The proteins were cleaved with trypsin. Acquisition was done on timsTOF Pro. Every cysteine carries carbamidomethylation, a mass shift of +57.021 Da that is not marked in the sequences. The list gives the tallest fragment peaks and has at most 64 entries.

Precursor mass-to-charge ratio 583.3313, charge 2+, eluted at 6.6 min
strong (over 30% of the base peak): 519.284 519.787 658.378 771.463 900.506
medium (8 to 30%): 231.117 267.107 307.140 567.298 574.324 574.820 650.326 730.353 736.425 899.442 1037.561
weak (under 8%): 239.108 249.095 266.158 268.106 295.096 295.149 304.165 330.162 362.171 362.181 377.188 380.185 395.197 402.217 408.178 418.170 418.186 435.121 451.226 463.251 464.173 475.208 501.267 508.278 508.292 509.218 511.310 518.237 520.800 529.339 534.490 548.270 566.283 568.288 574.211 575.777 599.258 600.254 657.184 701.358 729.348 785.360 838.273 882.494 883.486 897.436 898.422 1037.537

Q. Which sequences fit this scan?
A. KHEIEAAIVR (very high)

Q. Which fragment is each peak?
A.
249.10  internal HE-H2O
266.16  b2
267.11  internal HE
377.19  b3-H2O
395.20  b3
508.28  b4
519.28  y9++
519.79  y9++ M+1
529.34  y5
574.32  parent-H2O++
574.82  parent-NH3++
658.38  y6
771.46  y7
882.49  y8-H2O
883.49  y8-NH3
900.51  y8
1037.56  y9

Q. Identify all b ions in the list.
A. b2, b3 and b4.

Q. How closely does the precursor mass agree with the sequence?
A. Calculated m/z: 583.3380; error: -11.5 ppm.

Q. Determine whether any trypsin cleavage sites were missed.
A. Missed cleavage count: 1; located after K1.

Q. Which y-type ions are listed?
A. y5, y6, y7, y8 and y9.